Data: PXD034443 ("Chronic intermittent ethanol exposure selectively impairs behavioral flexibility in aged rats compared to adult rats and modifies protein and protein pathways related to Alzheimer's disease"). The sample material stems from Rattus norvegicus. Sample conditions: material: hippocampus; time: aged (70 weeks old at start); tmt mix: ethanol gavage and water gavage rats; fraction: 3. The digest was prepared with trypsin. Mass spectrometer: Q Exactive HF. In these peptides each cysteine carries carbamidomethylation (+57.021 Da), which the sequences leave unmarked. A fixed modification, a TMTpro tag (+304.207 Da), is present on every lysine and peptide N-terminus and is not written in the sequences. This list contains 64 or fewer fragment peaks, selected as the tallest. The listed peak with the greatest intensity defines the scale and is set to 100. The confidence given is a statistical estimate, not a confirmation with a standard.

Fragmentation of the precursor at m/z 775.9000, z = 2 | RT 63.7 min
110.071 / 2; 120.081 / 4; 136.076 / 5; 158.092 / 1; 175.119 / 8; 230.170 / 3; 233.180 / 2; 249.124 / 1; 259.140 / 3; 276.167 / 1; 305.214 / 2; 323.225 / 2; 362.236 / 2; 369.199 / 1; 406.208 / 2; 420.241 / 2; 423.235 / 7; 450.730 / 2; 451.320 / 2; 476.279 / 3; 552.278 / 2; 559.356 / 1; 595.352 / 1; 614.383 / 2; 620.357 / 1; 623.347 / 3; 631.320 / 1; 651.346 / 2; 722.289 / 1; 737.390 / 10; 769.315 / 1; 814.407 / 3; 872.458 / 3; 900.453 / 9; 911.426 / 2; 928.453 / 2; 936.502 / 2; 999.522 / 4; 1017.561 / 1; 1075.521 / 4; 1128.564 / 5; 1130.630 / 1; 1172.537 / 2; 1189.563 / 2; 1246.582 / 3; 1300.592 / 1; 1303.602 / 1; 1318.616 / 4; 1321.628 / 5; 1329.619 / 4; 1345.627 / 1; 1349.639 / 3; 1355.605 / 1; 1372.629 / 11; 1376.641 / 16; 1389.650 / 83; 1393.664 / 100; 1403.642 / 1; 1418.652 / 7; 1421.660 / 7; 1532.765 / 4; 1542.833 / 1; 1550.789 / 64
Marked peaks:
120.081	Imm-F
136.076	Imm-Y
158.092	y1-NH3
175.119	y1
259.140	y2-NH3
276.167	y2
305.214	cleaved tag
362.236	b1
406.208	y3-NH3
423.235	y3
476.279	b2
552.278	y4
595.352	a3
623.347	b3
651.346	y5
737.390	b4
814.407	y6
872.458	a5
900.453	b5
911.426	y7-NH3
928.453	y7
999.522	b6
1075.521	y8
1128.564	b7
1172.537	y9-NH3
1189.563	y9
1550.789	prec
Peptide: GNFNYVEFTR (high, 99%)
Mods: only the fixed ones
Molecular formula: C65[13C]7H104N16[15N]2O20
Precursor error: +0.3 ppm
Explained intensity: 35%
Bonds covered: 9 of 9
Protein match: Myosin regulatory light polypeptide 9 (Myl9, Q64122)
Residues: 151-160
Taxon: Rattus norvegicus
Residues whose order the peaks leave open: none